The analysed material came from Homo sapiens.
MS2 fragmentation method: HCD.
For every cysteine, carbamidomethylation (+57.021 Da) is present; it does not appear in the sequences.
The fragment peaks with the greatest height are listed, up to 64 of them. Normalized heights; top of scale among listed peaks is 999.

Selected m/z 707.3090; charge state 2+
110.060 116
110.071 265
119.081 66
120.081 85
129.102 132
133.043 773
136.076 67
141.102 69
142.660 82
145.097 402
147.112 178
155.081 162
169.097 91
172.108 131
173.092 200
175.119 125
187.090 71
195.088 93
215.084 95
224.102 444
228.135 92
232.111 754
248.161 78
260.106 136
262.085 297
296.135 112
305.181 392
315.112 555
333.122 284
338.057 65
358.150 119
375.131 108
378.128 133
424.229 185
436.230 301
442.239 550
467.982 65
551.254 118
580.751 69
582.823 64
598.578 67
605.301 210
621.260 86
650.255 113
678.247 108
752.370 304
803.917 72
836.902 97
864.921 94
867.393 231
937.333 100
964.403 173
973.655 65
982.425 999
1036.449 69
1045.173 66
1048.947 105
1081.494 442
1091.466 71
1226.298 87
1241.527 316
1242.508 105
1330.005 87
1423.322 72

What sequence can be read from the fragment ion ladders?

Given a precursor m/z of 707.3090 and a charge of 2+, the neutral mass equals 1412.603 Da.

y series, C-terminal residue first, counted from water plus a proton (19.018):
y1 147.112: +128.094 = K
y2 248.161: +101.049 = T
y3 305.181: +57.020 = G
y4 442.239: +137.058 = H
y5 605.301: +163.062 = Y
y6 752.370: +147.069 = F
y7 867.393: +115.023 = D
y8 982.425: +115.032 = D
y9 1081.494: +99.069 = V
y10 1241.527: +160.033 = C(+57.02)
Going from the last y ion to the whole peptide (MH+): 172.08 = a gap consistent with A + T

Series: b; read from: N-terminus; start: a proton (1.007):
b2 173.092: +172.085 = a gap consistent with A + T
b3 333.122: +160.030 = C(+57.02)

What the steps support is <gap 172.085>CVDDFYHGTK; they leave the rest open.

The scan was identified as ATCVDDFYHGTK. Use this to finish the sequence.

The gap of 172.085 is AT, calculated 172.085.
Peptide mass: 1412.603 Da (calculated).

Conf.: high
Fragment ions: 982.43 is y8 | 133.04 is immonium C(cam) | 232.11 is internal-CV-28 | 315.11 is b3-18 | 442.24 is y4 | 1081.49 is y9 | 145.10 is a2 | 305.18 is y3 | 1241.53 is y10 | 752.37 is y6 | 262.09 is internal-TC | 333.12 is b3 | 110.07 is immonium H | 867.39 is y7 | 605.30 is y5 | 173.09 is b2 | 424.23 is y4-18 | 147.11 is y1 | 964.40 is y8-18 | 155.08 is b2-18 | 260.11 is internal-CV | 378.13 is internal-DDF | 129.10 is y1-18 | 358.15 is internal-YHG | 296.14 is internal-HGT | 375.13 is internal-CVD | 195.09 is internal-HG | 621.26 is y10(2+) | 120.08 is immonium F | 248.16 is y2 | 136.08 is immonium Y